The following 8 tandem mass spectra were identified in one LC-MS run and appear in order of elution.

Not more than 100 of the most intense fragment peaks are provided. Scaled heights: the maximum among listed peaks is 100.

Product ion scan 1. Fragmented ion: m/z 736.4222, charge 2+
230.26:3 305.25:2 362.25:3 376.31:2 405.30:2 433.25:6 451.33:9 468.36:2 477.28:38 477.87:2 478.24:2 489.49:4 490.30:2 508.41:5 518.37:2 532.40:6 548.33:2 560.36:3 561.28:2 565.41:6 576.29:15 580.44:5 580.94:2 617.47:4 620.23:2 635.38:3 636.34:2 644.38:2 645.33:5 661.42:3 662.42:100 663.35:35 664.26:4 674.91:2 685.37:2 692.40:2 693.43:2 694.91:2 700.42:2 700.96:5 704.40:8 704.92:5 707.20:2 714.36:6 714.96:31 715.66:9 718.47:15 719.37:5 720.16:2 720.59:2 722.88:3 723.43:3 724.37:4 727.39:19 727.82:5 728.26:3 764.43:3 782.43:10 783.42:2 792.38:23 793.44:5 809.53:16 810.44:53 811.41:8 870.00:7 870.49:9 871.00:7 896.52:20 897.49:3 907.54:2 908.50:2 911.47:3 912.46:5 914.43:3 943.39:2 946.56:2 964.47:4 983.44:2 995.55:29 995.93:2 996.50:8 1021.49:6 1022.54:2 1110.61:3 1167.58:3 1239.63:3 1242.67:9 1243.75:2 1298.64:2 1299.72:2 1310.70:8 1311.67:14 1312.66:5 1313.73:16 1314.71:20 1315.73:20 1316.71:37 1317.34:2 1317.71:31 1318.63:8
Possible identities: {"(+304.21)-GDVSFPGGK(+304.21)": "99%"}
Cleavages seen: 8 of 8; Taxon: Homo sapiens; Residues the ladder does not order: none
Peak labels: 451.33: y1, 508.41: y2, 565.41: y3, 662.42: y4, 809.53: y5, 405.30: y5^2, 896.52: y6, 995.55: y7, 1110.61: y8, 362.25: b1, 477.28: b2, 576.29: b3, 810.44: b5, 907.54: b6, 964.47: b7, 1021.49: b8, 433.25: y1-18, 644.38: y4-18, 792.38: b5-18, 946.56: b7-18, 635.38: a4, 782.43: a5, 727.39: precursor-18^2, 793.44: b5-18 iso1, 811.41: b5 iso1, 897.49: y6 iso1, 1022.54: b8 iso1

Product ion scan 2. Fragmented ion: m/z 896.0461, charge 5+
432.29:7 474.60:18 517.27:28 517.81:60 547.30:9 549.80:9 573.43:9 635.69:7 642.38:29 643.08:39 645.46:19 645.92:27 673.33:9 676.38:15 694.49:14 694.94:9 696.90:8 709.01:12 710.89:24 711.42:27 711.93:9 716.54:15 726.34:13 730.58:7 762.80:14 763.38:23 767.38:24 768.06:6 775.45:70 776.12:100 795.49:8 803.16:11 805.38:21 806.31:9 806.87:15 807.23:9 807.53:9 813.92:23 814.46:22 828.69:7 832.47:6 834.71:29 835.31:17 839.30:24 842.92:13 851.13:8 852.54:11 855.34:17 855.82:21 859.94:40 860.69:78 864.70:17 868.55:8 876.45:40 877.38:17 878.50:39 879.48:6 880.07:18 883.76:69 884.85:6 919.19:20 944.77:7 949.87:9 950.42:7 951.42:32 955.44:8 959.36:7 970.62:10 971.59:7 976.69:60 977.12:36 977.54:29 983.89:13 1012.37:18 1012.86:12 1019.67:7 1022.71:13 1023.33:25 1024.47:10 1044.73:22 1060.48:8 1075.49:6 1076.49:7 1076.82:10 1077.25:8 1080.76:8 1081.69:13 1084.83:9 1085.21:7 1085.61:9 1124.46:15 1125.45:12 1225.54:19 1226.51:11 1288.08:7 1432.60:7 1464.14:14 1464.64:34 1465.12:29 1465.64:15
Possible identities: {"(+304.21)-RPPNSVVTQHEPAGQNEK(+304.21)PVGSFWTTM(+15.99)AEEDEQR": "99%"}
Cleavages seen: 14 of 33; Taxon: Homo sapiens; Residues the ladder does not order: R1-V6, V7-Q9, P12-A13, G14-Q15, N16-W24, E32-R34
Peak labels: 432.29: y3, 547.30: y4, 676.38: y5, 805.38: y6, 876.45: y7, 1023.33: y8, 1124.46: y9, 1225.54: y10, 1288.08: y19^2, 1464.64: y23^2, 976.69: y23^3, 1019.67: y24^3, 955.44: b6, 642.38: b9^2, 710.89: b10^2, 775.45: b11^2, 859.94: b13^2, 806.31: y6 iso1, 877.38: y7 iso1, 1024.47: y8 iso1, 1125.45: y9 iso1, 1226.51: y10 iso1

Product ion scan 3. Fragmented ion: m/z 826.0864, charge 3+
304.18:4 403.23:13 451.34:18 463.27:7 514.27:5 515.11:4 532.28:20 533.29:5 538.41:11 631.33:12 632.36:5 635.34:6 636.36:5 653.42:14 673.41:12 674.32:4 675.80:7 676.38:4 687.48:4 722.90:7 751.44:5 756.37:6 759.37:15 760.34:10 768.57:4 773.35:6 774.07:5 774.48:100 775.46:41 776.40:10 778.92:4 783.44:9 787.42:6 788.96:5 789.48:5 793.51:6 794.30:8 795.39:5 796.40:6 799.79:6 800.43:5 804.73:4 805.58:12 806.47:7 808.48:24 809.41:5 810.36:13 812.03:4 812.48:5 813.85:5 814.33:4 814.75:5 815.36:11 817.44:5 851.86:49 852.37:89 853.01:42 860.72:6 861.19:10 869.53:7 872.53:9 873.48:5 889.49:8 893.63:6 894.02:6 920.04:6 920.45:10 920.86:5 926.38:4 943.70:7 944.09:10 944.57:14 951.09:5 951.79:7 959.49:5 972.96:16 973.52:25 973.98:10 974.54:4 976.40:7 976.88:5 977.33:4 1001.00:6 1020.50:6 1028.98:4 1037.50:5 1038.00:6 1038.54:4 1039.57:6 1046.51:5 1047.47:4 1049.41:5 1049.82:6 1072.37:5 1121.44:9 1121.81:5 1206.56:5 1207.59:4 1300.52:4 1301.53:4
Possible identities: {"(+304.21)-GTPLTPPAC(+57.02)AC(+57.02)SSLQVEVER": "99%"}
Cleavages seen: 13 of 19; Taxon: Homo sapiens; Residues the ladder does not order: G1-T2, P3-L4, P6-A8, C9-A10, E19-R20
Peak labels: 304.18: y2, 403.23: y3, 532.28: y4, 631.33: y5, 759.37: y6, 872.53: y7, 959.49: y8, 1046.51: y9, 1206.56: y10, 852.37: y15^2, 463.27: b2, 673.41: b4, 774.48: b5, 1039.57: b8, 972.96: b16^2, 514.27: y4-18, 533.29: y4 iso1, 632.36: y5 iso1, 674.32: b4 iso1, 775.46: b5 iso1, 873.48: y7 iso1, 1047.47: y9 iso1, 1207.59: y10 iso1

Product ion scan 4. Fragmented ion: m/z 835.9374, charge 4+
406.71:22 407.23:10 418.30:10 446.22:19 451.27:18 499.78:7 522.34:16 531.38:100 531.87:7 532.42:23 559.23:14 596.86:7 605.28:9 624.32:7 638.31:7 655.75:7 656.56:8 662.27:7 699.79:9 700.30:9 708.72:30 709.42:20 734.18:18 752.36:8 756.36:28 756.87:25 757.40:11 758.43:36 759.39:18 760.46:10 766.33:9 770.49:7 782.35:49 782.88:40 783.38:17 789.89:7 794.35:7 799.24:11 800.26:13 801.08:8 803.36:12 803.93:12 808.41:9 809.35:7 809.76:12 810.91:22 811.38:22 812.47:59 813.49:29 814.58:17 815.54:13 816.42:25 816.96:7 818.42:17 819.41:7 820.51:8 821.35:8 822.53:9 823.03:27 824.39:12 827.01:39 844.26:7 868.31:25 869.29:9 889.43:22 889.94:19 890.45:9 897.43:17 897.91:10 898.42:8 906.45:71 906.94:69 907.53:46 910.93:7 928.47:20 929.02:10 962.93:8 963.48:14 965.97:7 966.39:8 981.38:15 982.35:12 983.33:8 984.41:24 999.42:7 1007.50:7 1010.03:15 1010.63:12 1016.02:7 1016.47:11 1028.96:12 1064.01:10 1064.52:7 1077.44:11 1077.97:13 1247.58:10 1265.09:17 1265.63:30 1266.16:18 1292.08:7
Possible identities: {"(+304.21)-LLPPGDTSEDSLFTPRPGEGSAPGVLPSSR": "99%"}
Cleavages seen: 11 of 29; Taxon: Homo sapiens; Residues the ladder does not order: P3-E9, D10-S11, F13-T14, P17-A22, P23-V25, P27-R30
Peak labels: 446.22: y4, 559.23: y5, 812.47: y8, 734.18: y15^2, 782.88: y16^2, 906.45: y18^2, 962.93: y19^2, 1064.01: y21^2, 418.30: b1, 531.38: b2, 1016.02: b16^2, 1265.63: b22^2, 897.43: b6 or y18-18^2, 813.49: y8 iso1

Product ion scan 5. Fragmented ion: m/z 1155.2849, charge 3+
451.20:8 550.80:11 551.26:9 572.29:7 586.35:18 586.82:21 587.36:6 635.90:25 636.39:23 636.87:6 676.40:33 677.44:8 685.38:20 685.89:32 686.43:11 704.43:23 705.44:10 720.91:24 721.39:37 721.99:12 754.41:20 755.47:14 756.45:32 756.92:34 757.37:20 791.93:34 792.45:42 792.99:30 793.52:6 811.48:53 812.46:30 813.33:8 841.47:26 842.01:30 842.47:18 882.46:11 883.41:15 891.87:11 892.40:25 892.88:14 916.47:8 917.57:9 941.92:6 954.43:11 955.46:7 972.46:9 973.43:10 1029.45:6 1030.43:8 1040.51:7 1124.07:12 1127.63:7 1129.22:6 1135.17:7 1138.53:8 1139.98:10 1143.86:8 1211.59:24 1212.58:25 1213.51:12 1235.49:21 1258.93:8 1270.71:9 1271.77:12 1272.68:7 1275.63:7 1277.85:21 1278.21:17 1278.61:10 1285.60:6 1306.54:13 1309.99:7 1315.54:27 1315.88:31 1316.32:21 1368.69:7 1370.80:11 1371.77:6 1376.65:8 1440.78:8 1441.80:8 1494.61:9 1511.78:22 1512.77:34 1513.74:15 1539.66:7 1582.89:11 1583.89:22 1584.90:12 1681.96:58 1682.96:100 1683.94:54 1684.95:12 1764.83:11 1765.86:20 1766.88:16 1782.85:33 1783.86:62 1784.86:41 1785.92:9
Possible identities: {"(+42.01)-AASK(+304.21)PVEAAVVAAAVPSSGSGVGGGGTAGPGTGGLPR": "90%"}
Cleavages seen: 14 of 36; Taxon: Homo sapiens; Residues the ladder does not order: A1-K4, P5-E7, P16-V22, G26-T27, P30-R37
Peak labels: 754.41: y8, 811.48: y9, 882.46: y10, 1040.51: y12, 1211.59: y15, 1782.85: y22, 892.40: y22^2, 941.92: y23^2, 704.43: b4, 1029.45: b7, 550.80: b8^2, 586.35: b9^2, 1270.71: b10, 635.90: b10^2, 685.89: b11^2, 1440.78: b12, 721.39: b12^2, 1582.89: b14, 792.45: b14^2, 1681.96: b15, 841.47: b15^2, 1212.58: b25^2, 756.45: y19^2 or b13^2, 705.44: b4 iso1, 812.46: y9 iso1, 1441.80: b12 iso1

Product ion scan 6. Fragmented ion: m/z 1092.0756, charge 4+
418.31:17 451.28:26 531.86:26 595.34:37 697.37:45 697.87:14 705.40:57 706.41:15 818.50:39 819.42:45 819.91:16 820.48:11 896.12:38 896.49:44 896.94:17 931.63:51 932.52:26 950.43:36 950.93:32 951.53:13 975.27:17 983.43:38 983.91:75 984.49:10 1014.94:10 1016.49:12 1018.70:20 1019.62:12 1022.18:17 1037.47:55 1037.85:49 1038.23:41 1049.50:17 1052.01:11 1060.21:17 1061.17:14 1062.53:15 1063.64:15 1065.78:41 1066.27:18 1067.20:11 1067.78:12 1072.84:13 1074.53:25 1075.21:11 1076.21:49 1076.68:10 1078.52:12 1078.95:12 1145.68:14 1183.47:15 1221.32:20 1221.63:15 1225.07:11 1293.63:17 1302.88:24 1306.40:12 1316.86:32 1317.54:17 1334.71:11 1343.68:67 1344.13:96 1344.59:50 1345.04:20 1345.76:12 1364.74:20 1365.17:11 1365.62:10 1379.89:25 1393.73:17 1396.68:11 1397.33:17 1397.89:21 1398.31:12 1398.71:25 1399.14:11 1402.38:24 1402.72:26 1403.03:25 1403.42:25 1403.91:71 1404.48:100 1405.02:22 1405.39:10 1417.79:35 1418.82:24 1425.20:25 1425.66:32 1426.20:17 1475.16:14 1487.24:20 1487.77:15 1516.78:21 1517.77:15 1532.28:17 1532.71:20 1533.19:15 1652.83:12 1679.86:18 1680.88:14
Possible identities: {"(+304.21)-ITADLLSNGIDVYPQK(+304.21)EFDEDSEDRLVNEK(+304.21)": "99%"}
Cleavages seen: 13 of 29; Taxon: Homo sapiens; Residues the ladder does not order: T2-D4, N8-I10, P14-D19, E20-D21, S22-D24, R25-E29
Peak labels: 451.28: y1, 1062.53: y6, 531.86: y6^2, 1393.73: y9, 697.37: y9^2, 819.42: y11^2, 1344.13: y17^2, 896.49: y17^3, 1425.66: y18^2, 983.91: y19^3, 1532.28: y20^2, 1183.47: y25^3, 1316.86: y29^3, 418.31: b1, 705.40: b4, 818.50: b5, 931.63: b6, 1018.70: b7, 1302.88: b10, 1417.79: b11, 1516.78: b12, 1679.86: b13, 1364.74: b19^2, 1487.24: b21^2, 950.43: y13^2 or y18^3, 706.41: b4 iso1, 932.52: b6 iso1, 1019.62: b7 iso1, 1418.82: b11 iso1, 1517.77: b12 iso1, 1680.88: b13 iso1

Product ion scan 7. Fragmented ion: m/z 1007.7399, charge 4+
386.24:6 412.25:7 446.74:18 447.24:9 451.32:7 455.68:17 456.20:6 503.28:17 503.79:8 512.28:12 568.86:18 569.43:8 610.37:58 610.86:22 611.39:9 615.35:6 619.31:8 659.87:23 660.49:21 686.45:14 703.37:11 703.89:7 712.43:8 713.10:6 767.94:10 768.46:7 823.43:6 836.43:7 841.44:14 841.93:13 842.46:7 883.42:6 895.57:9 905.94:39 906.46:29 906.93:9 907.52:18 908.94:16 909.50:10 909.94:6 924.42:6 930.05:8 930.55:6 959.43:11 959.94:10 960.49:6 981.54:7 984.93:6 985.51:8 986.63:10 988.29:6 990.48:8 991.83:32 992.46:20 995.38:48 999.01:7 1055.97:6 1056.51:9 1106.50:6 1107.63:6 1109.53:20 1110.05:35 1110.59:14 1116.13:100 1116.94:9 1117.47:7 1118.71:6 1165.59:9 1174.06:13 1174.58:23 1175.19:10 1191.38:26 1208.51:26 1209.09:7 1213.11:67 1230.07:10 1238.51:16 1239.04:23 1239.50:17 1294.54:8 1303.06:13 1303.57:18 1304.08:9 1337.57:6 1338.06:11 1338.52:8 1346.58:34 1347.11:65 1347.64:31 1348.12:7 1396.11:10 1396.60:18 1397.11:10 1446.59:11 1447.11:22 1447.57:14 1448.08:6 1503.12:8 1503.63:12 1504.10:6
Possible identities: {"(+304.21)-YFAHSILTVSEEEWNTGETYTC(+57.02)VVAHEALPNR": "99%"}
Cleavages seen: 17 of 31; Taxon: Homo sapiens; Residues the ladder does not order: Y1-F2, G17-A25, H26-L29, P30-R32
Peak labels: 386.24: y3, 836.43: y7, 908.94: y16^2, 959.43: y17^2, 1109.53: y19^2, 1174.06: y20^2, 1239.04: y21^2, 1303.57: y22^2, 1346.58: y23^2, 1396.60: y24^2, 1447.11: y25^2, 615.35: b2, 686.45: b3, 823.43: b4, 412.25: b4^2, 455.68: b5^2, 512.28: b6^2, 568.86: b7^2, 619.31: b8^2, 712.43: b10^2, 841.44: b12^2, 905.94: b13^2, 999.01: b14^2, 1055.97: b15^2, 1106.50: b16^2, 1337.57: y23-18^2

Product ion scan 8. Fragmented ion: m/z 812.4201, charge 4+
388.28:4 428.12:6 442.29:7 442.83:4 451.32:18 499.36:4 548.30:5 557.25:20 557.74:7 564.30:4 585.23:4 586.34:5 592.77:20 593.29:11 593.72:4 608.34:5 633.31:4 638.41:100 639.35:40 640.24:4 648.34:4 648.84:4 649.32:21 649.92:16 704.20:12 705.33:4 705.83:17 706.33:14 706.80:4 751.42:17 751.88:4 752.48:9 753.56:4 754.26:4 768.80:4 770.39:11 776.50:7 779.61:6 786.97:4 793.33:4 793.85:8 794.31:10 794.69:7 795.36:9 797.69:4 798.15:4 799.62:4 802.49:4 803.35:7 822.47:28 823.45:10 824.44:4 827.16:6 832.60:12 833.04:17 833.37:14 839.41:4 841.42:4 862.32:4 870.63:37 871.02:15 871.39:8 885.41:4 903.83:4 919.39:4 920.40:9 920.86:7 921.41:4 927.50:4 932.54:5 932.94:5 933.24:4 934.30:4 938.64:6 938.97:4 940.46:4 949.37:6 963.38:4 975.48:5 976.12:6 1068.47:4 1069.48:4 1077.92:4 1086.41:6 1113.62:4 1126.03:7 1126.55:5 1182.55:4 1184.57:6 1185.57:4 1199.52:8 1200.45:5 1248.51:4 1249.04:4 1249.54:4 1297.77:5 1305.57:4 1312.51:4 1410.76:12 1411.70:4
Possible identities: {"(+304.21)-M(+15.99)TEFGNLALIDQDAGQEDGVAIPLPGVR": "90%"}
Cleavages seen: 9 of 27; Taxon: Homo sapiens; Residues the ladder does not order: M1-L7, D11-A14, G15-V20, P23-L24, P25-R28
Peak labels: 428.12: y4, 638.41: y6, 751.42: y7, 822.47: y8, 704.20: y14^2, 975.48: y19^2, 1113.62: b7, 557.25: b7^2, 1184.57: b8, 592.77: b8^2, 1297.77: b9, 649.32: b9^2, 1410.76: b10, 705.83: b10^2, 920.40: b14^2, 639.35: y6 iso1, 823.45: y8 iso1, 1185.57: b8 iso1, 1411.70: b10 iso1

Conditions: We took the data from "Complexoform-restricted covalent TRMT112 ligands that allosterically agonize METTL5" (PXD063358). The sample was obtained from Homo sapiens. Experimental condition: strain: Ramos; material: cells; extract: streptavidin enrichment of probe-labelled proteins (protein-directed ABPP); method: TMT multiplex, MS3, Orbitrap; multiplexed conditions: DMSO or competitors FWG-1A, FWG-1B, FWG-2A, FWG-2B (50 µM, 3 h) followed by alkyne probes FWG-3A, FWG-3B, FWG-4A, FWG-4B (10 µM, 1 h); fraction: 07. The proteins underwent trypsin digestion. These are CID spectra. Expect fragment mass errors of up to 0.5 m/z.